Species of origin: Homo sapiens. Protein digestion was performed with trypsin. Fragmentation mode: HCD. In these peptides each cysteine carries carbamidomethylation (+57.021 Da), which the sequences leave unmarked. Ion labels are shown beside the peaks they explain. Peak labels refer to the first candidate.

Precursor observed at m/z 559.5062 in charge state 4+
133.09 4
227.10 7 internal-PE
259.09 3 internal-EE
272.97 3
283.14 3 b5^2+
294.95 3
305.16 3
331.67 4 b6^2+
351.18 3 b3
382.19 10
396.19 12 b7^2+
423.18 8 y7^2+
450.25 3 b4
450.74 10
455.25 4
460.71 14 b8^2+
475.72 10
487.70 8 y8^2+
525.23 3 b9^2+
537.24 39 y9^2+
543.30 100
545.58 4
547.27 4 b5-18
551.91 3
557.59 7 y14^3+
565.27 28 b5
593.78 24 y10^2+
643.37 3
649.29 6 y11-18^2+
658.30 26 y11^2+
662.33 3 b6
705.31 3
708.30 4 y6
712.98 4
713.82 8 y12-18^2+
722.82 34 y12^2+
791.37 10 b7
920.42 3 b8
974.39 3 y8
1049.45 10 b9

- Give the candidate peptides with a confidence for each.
  VNHVDPEEEIVEHGAM[Oxidation]EER (99%)

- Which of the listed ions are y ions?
  y6, y7, y8, y9, y10, y11, y12 and y14.

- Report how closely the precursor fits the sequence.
  A theoretical m/z of 559.5050 puts the error at +2.1 ppm.

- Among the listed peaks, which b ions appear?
  b3, b4, b5, b6, b7, b8 and b9.

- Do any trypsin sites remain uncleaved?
  Zero.